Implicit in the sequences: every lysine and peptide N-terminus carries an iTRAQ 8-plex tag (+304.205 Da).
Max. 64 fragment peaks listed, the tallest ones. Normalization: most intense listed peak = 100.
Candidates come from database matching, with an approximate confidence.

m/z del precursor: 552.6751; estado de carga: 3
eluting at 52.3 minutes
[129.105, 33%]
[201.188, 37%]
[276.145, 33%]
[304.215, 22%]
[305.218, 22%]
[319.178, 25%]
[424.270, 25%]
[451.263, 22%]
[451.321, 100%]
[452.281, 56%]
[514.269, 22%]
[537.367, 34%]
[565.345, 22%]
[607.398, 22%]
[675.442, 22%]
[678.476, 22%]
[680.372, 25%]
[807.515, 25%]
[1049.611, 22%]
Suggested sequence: FLLELEGVK
Estimated probability: 99%
Modified residues: only the fixed ones
Calculated mass: 1655.0119 Da
Backbone bonds with an ion: 6 of 8
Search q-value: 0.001
Protein: Methylated-DNA--protein-cysteine methyltransferase (TEU_01720, A0A097QRQ3)
Location: 162-170
Organism: Thermococcus eurythermalis
Precursor neutral mass: 1655.003 Da
Order not fixed by the main ion series: L5-E6, G7-V8
Ion assignments: 304.215 y3++ | 305.218 intact tag | 424.270 a1 | 451.321 y1 | 452.281 b1 | 537.367 a2 | 565.345 b2 | 607.398 y3 | 678.476 b3 | 807.515 b4 | 1049.611 b6

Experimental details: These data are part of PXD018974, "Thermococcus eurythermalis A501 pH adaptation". Sample: Thermococcus eurythermalis. Sample conditions: strain: A501; material: cells; medium: Thermococcales rich medium; time: mid-exponential phase; mixed conditions: pH 4, pH 7 (control), pH 9; genome: CP008887-CP008888. The protease here was trypsin. Spectrometer: TripleTOF 5600.